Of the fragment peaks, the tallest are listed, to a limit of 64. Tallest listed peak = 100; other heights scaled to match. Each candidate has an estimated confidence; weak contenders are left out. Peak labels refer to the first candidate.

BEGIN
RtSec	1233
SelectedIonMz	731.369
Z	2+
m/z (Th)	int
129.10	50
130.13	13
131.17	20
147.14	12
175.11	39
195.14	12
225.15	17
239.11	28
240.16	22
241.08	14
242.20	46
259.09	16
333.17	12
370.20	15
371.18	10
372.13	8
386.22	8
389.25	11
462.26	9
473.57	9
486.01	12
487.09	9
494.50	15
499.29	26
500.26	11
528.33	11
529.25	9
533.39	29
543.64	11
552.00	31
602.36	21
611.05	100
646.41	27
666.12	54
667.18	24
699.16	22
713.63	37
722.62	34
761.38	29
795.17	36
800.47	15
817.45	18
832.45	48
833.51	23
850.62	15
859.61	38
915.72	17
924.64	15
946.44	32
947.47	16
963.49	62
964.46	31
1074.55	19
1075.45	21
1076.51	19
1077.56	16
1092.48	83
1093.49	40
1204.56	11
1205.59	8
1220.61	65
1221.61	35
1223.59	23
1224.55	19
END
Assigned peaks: 175.11 [y1], 225.15 [b2-NH3], 242.20 [b2], 333.17 [y3], 370.20 [b3], 462.26 [y4], 499.29 [b4], 500.26 [b4 isotope], 533.39 [y5], 602.36 [a5], 611.05 [y11++], 646.41 [y6], 722.62 [precursor-H2O++], 761.38 [y7], 832.45 [y8], 833.51 [y8 isotope], 946.44 [y9-NH3], 947.47 [y9-NH3 isotope], 963.49 [y9], 964.46 [y9 isotope], 1074.55 [y10-H2O], 1075.45 [y10-NH3], 1092.48 [y10], 1093.49 [y10 isotope], 1220.61 [y11], 1221.61 [y11 isotope]
Ranking:
- LQKEMADIAEASR: confident
Bond coverage: 10 of 12
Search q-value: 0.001
Protein: Cingulin-like protein 1 (Cgnl1, Q6AW69)
Position in protein: 949-961
Species: Mus musculus
Stretches of unproven order: L1-Q2, A11-S12

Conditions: The analysed material came from Mus musculus. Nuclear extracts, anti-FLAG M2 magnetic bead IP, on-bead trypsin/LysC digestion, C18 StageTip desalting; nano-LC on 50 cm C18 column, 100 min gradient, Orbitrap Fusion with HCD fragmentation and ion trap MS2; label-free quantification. Experimental condition: strain: TX1072 female embryonic stem cell line or derived clone; material: embryonic stem cell nuclear extract; extract: anti-FLAG immunoprecipitation, on-bead digest. The protease used was trypsin. Data were collected with HCD fragmentation on Orbitrap Fusion. MS2 resolution: low (0.5 m/z tolerance).